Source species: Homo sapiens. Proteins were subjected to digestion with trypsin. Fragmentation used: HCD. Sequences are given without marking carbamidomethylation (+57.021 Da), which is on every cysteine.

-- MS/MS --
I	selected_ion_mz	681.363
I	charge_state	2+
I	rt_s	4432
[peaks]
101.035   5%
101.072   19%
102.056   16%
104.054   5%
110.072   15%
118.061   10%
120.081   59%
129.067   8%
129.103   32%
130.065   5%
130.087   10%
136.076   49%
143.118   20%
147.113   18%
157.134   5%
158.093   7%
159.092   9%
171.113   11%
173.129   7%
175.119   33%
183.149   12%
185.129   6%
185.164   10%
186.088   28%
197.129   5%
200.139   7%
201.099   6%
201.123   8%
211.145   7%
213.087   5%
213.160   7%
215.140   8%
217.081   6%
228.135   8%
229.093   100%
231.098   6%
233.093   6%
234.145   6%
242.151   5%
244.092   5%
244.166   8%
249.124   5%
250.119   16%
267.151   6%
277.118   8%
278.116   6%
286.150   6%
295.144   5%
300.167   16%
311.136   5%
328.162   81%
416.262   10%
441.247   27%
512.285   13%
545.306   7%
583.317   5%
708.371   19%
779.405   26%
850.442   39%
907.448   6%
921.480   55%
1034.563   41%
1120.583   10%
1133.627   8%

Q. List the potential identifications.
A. (carb)-GQVLAAAYELQR
How sure: 99%

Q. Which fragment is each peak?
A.
175.119,y1
416.262,y3
545.306,y4
708.371,y5
779.405,y6
850.442,y7
921.480,y8
1034.563,y9
1133.627,y10
101.035,b1
229.093,b2
328.162,b3
441.247,b4
512.285,b5
583.317,b6
158.093,y1-NH3
286.150,y2-NH3
311.136,b3-NH3
201.099,a2
300.167,a3
157.134,internal LA-CO
185.129,internal LA
185.164,internal VL-CO
200.139,internal QV-CO
213.160,internal VL
228.135,internal QV
242.151,internal LQ
101.072,imm(Q)
102.056,imm(E)
136.076,imm(Y)

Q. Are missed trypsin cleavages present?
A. Missed sites: 0.

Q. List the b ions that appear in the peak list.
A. b1, b2, b3, b4, b5 and b6.

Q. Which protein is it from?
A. Spectrin beta chain, non-erythrocytic 2 (SPTBN2, O15020), residues 1794 to 1805.

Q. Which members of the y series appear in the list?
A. y1, y3, y4, y5, y6, y7, y8, y9 and y10.